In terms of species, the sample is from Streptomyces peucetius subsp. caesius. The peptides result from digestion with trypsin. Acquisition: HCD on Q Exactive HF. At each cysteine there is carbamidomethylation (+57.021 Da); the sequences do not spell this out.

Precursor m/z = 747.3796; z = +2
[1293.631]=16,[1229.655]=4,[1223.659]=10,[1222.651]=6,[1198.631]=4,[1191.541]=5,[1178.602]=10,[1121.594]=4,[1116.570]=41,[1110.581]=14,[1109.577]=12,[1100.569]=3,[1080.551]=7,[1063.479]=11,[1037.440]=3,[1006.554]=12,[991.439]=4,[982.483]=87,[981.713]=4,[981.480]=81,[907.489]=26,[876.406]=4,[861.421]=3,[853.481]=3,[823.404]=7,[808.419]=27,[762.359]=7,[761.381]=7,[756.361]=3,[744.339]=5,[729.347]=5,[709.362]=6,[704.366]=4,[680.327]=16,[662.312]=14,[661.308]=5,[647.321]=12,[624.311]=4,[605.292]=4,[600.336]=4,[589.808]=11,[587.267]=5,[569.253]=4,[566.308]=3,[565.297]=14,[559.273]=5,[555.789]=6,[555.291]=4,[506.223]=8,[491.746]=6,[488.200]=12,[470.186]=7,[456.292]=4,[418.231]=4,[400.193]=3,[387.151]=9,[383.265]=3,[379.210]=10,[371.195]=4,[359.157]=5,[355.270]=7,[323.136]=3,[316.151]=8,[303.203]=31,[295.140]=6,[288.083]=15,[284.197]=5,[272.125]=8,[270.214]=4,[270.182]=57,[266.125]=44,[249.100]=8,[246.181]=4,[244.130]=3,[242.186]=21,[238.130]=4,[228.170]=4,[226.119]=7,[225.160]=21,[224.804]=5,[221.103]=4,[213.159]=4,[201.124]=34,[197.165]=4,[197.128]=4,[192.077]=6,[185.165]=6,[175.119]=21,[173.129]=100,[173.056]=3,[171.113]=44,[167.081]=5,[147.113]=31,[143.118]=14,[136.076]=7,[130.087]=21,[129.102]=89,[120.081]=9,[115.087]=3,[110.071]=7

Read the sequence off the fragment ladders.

Given a precursor m/z of 747.3796 and a charge of 2+, the neutral mass equals 1492.745 Da.

Reading the y ions from the C-terminus, with water plus a proton (19.018) as the start:
y1 147.113: +128.095 = K
y2 246.181: +99.068 = V
y3 303.203: +57.022 = G
y4 418.231: +115.028 = D
y5 565.297: +147.066 = F
y6 680.327: +115.030 = D
y7 808.419: +128.092 = K
y8 907.489: +99.070 = V
y9 1006.554: +99.065 = V
y10 1121.594: +115.040 = D
y11 1178.602: +57.008 = G
y12 1293.631: +115.029 = D
Last y ion to MH+: 200.12 = a gap, perhaps L/I + S, or T + V

b fragments, read from the N-terminus, starting with one proton (1.007):
b2 201.124: +200.117 = a gap, perhaps L/I + S, or T + V
b3 316.151: +115.027 = D
b5 488.200: +172.049 = a gap, perhaps D + G
b6 587.267: +99.067 = V
b ion 1191.541: +604.274 = a gap (residues unknown)
Subtract the last b ion from the whole peptide (MH+, less water): 284.20 = a gap, perhaps K + R

These steps get as far as <200.117>DGDVVKDFDGVK, leaving the gaps open.

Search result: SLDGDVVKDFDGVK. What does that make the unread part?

- SL: calculated 200.116, observed 200.117
The peptide's calculated mass is 1492.741 Da.

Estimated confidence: confident
Labelled peaks:
147.11 → y1
246.18 → y2
303.20 → y3
418.23 → y4
565.30 → y5
680.33 → y6
808.42 → y7
907.49 → y8
1006.55 → y9
1121.59 → y10
1178.60 → y11
589.81 → y11 2+
1293.63 → y12
647.32 → y12 2+
201.12 → b2
316.15 → b3
488.20 → b5
587.27 → b6
1191.54 → b11
129.10 → y1-H2O
130.09 → y1-NH3
228.17 → y2-H2O
662.31 → y6-H2O
470.19 → b5-H2O
569.25 → b6-H2O
173.13 → a2
559.27 → a6
272.13 → int GDV
288.08 → int DGD
371.20 → int GDVV
387.15 → int DGDV
506.22 → int KDFD
120.08 → immonium F
Likely interfering peptide: VAVLKPQSAFFER, 2+, precursor 746.43. Ions: b2 171.11, y1 175.12, b3 270.18, b4 383.27, y8 981.48, y9 1109.58